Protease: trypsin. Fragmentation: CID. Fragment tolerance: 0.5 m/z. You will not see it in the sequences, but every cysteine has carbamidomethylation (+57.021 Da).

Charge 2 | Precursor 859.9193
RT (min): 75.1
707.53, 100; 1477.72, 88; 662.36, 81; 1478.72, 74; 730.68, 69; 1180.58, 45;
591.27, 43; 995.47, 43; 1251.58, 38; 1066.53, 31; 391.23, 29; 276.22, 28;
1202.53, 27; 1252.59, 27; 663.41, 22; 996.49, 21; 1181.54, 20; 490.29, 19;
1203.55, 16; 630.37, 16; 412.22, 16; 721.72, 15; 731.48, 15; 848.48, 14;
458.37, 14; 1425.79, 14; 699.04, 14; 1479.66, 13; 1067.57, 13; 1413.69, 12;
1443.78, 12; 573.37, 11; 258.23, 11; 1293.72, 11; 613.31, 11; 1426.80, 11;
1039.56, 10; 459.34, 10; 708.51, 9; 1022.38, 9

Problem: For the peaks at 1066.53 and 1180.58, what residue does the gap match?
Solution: The residue mass of asparagine (N) is 114.04, which matches the gap of 114.05.

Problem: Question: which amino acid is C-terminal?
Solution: K, lysine.

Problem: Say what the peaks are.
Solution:
m/z 1477.72: y14
m/z 662.36: y6
m/z 1478.72: y14 M+1
m/z 1180.58: y11
m/z 591.27: y5
m/z 995.47: y9
m/z 1251.58: y12
m/z 1066.53: y10
m/z 391.23: y3
m/z 276.22: y2
m/z 1252.59: y12 M+1
m/z 663.41: y6 M+1
m/z 996.49: y9 M+1
m/z 1181.54: y11 M+1
m/z 490.29: y4
m/z 848.48: y8
m/z 1425.79: b14-H2O
m/z 1067.57: y10 M+1
m/z 1443.78: b14
m/z 573.37: y5-H2O
m/z 258.23: y2-H2O
m/z 1426.80: b14-H2O M+1
m/z 1039.56: b10-H2O

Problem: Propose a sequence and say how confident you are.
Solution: QIPEANAM(ox)SVATVDEK
Match probability: 99%
Runners-up: none close

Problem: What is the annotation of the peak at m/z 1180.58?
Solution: The peak at m/z 1180.58 comes from y11, that is, the last 11 residues (NAMSVATVDEK), charge 1+.

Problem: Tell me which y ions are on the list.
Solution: y2, y3, y4, y5, y6, y8, y9, y10, y11, y12 and y14.